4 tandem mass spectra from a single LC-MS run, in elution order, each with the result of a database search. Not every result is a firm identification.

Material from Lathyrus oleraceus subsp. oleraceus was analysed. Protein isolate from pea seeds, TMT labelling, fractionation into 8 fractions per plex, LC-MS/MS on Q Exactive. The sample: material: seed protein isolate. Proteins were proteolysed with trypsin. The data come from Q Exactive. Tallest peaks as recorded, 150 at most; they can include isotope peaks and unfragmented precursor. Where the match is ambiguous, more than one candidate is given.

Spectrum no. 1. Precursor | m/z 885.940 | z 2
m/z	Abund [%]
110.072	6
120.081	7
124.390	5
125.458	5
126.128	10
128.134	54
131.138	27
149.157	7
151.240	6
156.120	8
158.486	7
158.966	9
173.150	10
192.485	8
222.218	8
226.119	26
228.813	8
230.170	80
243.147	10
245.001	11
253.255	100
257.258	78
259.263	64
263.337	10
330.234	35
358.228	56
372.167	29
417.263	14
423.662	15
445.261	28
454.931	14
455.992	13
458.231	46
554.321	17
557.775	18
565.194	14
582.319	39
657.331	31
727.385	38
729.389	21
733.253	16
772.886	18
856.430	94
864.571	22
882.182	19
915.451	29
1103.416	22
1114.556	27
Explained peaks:
657.331 y5
856.430 y7
358.228 b1
445.261 b2
582.319 b3
729.389 b4
915.451 b6
458.231 b6++
1114.556 b8
557.775 b8++
330.234 a1
417.263 a2
554.321 a3
226.119 int. QP
372.167 int. SHF
110.072 Imm-H
120.081 Imm-F
230.170 whole tag
126.128 tag reporter
128.134 tag reporter
131.138 tag reporter
Peptide call: [TMT6plex]-QSHFADAQPQQRE (99%)
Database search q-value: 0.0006 | Precursor neutral mass: 1769.865 Da

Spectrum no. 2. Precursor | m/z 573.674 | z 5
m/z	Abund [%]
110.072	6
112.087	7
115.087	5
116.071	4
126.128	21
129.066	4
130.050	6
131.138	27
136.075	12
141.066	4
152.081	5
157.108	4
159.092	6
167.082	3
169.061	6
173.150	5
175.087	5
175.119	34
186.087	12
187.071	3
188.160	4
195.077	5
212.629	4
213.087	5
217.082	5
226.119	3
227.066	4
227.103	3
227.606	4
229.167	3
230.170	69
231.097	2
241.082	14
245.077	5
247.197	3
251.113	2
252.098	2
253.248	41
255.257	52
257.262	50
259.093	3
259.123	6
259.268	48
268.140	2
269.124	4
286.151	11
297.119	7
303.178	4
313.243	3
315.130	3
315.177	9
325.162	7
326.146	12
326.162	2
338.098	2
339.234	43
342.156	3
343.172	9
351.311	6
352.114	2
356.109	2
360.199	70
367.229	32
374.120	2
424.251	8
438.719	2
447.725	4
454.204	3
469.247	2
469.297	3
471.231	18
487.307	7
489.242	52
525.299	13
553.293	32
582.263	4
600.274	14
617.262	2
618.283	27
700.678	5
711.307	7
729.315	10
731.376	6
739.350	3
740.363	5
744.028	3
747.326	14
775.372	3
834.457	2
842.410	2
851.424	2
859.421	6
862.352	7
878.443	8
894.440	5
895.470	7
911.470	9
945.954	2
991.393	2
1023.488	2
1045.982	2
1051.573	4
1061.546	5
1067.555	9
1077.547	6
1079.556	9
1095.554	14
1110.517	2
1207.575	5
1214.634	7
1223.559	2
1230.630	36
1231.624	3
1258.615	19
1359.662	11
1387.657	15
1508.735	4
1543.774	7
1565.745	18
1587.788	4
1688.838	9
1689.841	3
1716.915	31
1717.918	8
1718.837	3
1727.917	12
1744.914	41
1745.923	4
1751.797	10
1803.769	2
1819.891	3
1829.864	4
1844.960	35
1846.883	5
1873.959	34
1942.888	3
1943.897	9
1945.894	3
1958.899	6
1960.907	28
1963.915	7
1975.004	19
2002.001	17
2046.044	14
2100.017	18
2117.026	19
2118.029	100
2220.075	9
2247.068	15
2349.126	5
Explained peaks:
175.119 y1
303.178 y2
360.199 y3
489.242 y4
618.283 y5
747.326 y6
862.352 y7
991.393 y8
739.350 y10++
367.229 b1
424.251 b2
212.629 b2++
553.293 b3
911.470 b5
1095.554 b7
1258.615 b8
1387.657 b9
1744.914 b10
1873.959 b11
2118.029 b13
2247.068 b14
157.108 y1-H2O
286.151 y2-NH3
343.172 y3-NH3
471.231 y4-H2O
600.274 y5-H2O
729.315 y6-H2O
1751.797 y12-H2O
894.440 b5-NH3
447.725 b5-NH3++
1077.547 b7-H2O
2100.017 b13-H2O
339.234 a1
525.299 a3
1067.555 a7
1359.662 a9
1716.915 a10
169.061 int. GE-H2O
186.087 int. GQ
187.071 int. GE
217.082 int. ED-CO
227.066 int. ED-H2O
231.097 int. EE-CO
241.082 int. EE-H2O
245.077 int. ED
259.093 int. EE
297.119 int. EGQ-H2O
315.130 int. EGQ
356.109 int. EED-H2O
374.120 int. EED
469.297 int. EK[TMT6plex]-H2O
487.307 int. EK[TMT6plex]
731.376 int. K[TMT6plex]EED
834.457 int. PSYEK[TMT6plex]
110.072 Imm-H
112.087 Imm-R-NH3
136.075 Imm-Y
159.092 Imm-W
230.170 whole tag
126.128 tag reporter
131.138 tag reporter
1717.918 a10 isotope
1745.923 b10 isotope
Peptide call: [TMT6plex]-HGEW[Oxidation]RPSYEK[TMT6plex]EEDEEEGQR (55%); or [TMT6plex]-HGEWRP[Oxidation]SYEK[TMT6plex]EEDEEEGQR (15%); or other (30%)
Precursor neutral mass: 2863.334 Da

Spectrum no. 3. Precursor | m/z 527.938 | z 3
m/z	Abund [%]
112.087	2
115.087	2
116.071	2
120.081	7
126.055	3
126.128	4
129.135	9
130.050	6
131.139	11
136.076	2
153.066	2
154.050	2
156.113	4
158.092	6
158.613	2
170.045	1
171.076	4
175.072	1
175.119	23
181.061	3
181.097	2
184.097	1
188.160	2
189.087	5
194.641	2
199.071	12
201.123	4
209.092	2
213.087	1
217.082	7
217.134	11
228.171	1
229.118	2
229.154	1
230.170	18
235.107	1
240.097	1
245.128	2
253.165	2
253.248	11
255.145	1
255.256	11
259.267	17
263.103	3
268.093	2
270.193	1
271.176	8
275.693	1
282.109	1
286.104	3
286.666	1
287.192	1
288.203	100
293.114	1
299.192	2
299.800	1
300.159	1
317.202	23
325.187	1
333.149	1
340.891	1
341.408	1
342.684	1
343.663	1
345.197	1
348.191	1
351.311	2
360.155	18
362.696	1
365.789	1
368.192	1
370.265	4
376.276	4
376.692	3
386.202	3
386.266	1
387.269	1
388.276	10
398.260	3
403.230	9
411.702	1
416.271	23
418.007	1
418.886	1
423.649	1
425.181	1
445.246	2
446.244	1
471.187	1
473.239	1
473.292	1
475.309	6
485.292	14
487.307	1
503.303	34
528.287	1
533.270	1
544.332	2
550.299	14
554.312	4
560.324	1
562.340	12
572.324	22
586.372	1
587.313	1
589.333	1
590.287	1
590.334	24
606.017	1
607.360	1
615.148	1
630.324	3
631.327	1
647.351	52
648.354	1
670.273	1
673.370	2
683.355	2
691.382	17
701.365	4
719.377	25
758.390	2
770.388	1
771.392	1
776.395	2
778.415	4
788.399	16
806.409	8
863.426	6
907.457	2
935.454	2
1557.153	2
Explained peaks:
175.119 y1
288.203 y2
403.230 y3
550.299 y4
647.351 y5
776.395 y6
863.426 y7
317.202 b1
416.271 b2
503.303 b3
590.334 b4
719.377 b5
806.409 b6
935.454 b7
158.092 y1-NH3
270.193 y2-H2O
271.176 y2-NH3
386.202 y3-NH3
533.270 y4-NH3
630.324 y5-NH3
758.390 y6-H2O
398.260 b2-H2O
485.292 b3-H2O
572.324 b4-H2O
701.365 b5-H2O
788.399 b6-H2O
388.276 a2
475.309 a3
562.340 a4
691.382 a5
778.415 a6
907.457 a7
175.072 int. SS
189.087 int. SE-CO
199.071 int. SE-H2O
201.123 int. N[Deamidated]L-CO
217.082 int. SE
217.134 int. PF-CO
229.118 int. N[Deamidated]L
235.107 int. FN[Deamidated]-CO
245.128 int. PF
263.103 int. FN[Deamidated]
360.155 int. PFN[Deamidated]
473.239 int. PFN[Deamidated]L
112.087 Imm-R-NH3
120.081 Imm-F
230.170 whole tag
126.128 tag reporter
129.135 tag reporter
131.139 tag reporter
631.327 y5-NH3 isotope
648.354 y5 isotope
Peptide call: [TMT6plex]-SVSSESEPFN[Deamidated]LR (99%)
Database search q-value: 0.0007 | Precursor neutral mass: 1580.792 Da

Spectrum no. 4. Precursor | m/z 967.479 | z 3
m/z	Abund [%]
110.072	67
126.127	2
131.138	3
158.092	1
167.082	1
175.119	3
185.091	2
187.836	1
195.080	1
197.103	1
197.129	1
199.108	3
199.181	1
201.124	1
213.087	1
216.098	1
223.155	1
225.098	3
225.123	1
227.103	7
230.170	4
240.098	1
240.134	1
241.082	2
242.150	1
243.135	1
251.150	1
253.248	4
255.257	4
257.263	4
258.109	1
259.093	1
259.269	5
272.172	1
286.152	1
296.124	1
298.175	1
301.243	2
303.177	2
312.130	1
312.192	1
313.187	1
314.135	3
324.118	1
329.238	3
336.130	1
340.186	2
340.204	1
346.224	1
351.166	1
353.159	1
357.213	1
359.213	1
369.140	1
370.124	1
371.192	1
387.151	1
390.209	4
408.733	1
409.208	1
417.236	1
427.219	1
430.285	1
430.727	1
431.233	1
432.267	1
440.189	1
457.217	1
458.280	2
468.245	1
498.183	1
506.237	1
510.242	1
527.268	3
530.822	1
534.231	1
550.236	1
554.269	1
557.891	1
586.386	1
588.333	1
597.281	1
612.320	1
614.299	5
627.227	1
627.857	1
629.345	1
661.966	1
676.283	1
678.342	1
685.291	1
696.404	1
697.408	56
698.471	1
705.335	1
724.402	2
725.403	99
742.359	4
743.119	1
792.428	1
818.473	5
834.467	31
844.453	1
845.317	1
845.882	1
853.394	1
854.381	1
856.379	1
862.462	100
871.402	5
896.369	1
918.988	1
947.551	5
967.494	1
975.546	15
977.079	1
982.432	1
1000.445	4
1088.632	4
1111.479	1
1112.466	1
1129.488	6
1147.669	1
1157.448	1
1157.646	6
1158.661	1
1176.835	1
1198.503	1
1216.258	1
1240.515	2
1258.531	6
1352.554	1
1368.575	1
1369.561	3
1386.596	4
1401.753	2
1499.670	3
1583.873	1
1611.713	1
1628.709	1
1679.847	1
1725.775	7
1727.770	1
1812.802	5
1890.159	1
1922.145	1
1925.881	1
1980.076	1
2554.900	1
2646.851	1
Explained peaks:
175.119 y1
303.177 y2
390.209 y3
527.268 y4
614.299 y5
742.359 y6
871.402 y7
1000.445 y8
1129.488 y9
1258.531 y10
1386.596 y11
1499.670 y12
1628.709 y13
1725.775 y14
1812.802 y15
1925.881 y16
329.238 b1
458.280 b2
612.320 b4
725.403 b5
862.462 b6
975.546 b7
1088.632 b8
588.333 b9++
1401.753 b11
158.092 y1-NH3
286.152 y2-NH3
510.242 y4-NH3
853.394 y7-H2O
854.381 y7-NH3
982.432 y8-H2O
1111.479 y9-H2O
1112.466 y9-NH3
1240.515 y10-H2O
1368.575 y11-H2O
1369.561 y11-NH3
685.291 y11-NH3++
844.453 b6-H2O
1157.646 b9-H2O
627.857 b10-H2O++
301.243 a1
430.285 a2
697.408 a5
834.467 a6
947.551 a7
167.082 int. SP-H2O
185.091 int. SP
197.103 int. SH-CO
199.108 int. PE-CO
201.124 int. IS
216.098 int. QS
223.155 int. LH-CO
225.098 int. SH
225.123 int. EL-H2O
227.103 int. PE
240.098 int. QE-H2O
241.082 int. EE-H2O
242.150 int. LQ
243.135 int. EL
251.150 int. LH
258.109 int. QE
259.093 int. EE
296.124 int. SPE-H2O
298.175 int. ISP
312.130 int. SHS
314.135 int. SPE
340.186 int. PEL
353.159 int. QSH
369.140 int. QEE-H2O
371.192 int. ELQ
387.151 int. QEE
427.219 int. ISPE
440.189 int. QSHS
468.245 int. PELQ
110.072 Imm-H
230.170 whole tag
126.127 tag reporter
131.138 tag reporter
Peptide call: [TMT6plex]-VED[Dehydrated]GLHIISPELQEEEEQSHSQR (85%); or other (15%)
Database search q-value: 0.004 | Precursor neutral mass: 2899.415 Da